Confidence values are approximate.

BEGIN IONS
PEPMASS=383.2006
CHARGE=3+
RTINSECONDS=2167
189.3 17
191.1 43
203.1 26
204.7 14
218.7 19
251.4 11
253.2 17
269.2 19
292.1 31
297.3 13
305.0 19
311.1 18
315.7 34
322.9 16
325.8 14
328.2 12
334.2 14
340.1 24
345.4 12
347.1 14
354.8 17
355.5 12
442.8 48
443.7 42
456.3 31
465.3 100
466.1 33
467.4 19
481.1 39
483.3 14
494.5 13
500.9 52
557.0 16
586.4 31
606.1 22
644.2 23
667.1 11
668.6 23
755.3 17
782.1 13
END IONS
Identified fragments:
ion	m/z
y(5)	667.1
y(7)²⁺	465.3
y(8)²⁺	500.9
b(4)	481.1
b(5)	644.2
b(5)²⁺	322.9
a(2)	191.1
y(5)²⁺ or y(8)³⁺	334.2
Leading candidate: FAFDYATK(cam)K
Conf.: tentative, 55%
Lower-ranked matches: -
Observed mass: 1146.580 Da

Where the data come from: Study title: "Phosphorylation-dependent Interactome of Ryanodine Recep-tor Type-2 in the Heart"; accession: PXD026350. organism=Mus musculus. The peptides come from proteins digested with trypsin. Fragmentation was carried out by CID, with LTQ Orbitrap Discovery as the instrument. Fragments were measured at unit resolution, so match them within 0.5 m/z.